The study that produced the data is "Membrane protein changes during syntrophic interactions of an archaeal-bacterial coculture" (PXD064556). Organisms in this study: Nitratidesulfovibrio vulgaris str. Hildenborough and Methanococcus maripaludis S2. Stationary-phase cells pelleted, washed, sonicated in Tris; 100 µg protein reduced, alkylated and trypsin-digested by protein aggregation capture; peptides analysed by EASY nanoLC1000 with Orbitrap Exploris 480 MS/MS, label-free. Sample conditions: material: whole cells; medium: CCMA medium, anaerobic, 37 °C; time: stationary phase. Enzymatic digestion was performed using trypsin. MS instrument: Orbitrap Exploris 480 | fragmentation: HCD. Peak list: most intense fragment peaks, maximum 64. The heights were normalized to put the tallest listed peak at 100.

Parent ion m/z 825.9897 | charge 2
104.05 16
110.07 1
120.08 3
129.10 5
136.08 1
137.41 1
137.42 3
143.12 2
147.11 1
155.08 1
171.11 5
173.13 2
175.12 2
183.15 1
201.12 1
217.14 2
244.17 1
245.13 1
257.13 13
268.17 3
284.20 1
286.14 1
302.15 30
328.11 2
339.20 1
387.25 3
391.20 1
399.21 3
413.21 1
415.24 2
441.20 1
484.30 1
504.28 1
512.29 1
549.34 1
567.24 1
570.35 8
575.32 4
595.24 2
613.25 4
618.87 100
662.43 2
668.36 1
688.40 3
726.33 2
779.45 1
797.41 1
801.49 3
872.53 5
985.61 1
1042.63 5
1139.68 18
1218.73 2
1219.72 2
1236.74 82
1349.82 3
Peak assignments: immonium M at 104.05 | a(2) at 143.12 | internal-PG at 155.08 | b(2) at 171.11 | internal-LS-CO at 173.13 | y(1) at 175.12 | internal-LS at 201.12 | internal-LM-CO at 217.14 | internal-LM at 245.13 | internal-PGL at 268.17 | b(3) at 302.15 | internal-PGLA at 339.20 | a(4) at 387.25 | y(3) at 391.20 | b(4) at 415.24 | y(9)-H2O(2+) at 484.30 | y(4) at 504.28 | b(5) at 512.29 | y(11)(2+) at 570.35 | y(5) at 575.32 | y(12)(2+) at 618.87 | y(6) at 688.40 | b(8) at 779.45 | y(7) at 801.49 | y(8) at 872.53 | y(9) at 985.61 | y(10) at 1042.63 | y(11) at 1139.68 | y(12)-H2O at 1218.73 | y(12)-NH3 at 1219.72 | y(12) at 1236.74 | y(13) at 1349.82
Match: GLMLPPGLALIALSER [0.99]
Modified residues: none | Calculated monoisotopic mass: 1649.9538 Da | Matched intensity: 85% | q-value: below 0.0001 | Species: Nitratidesulfovibrio vulgaris | Observed mass: 1649.965 Da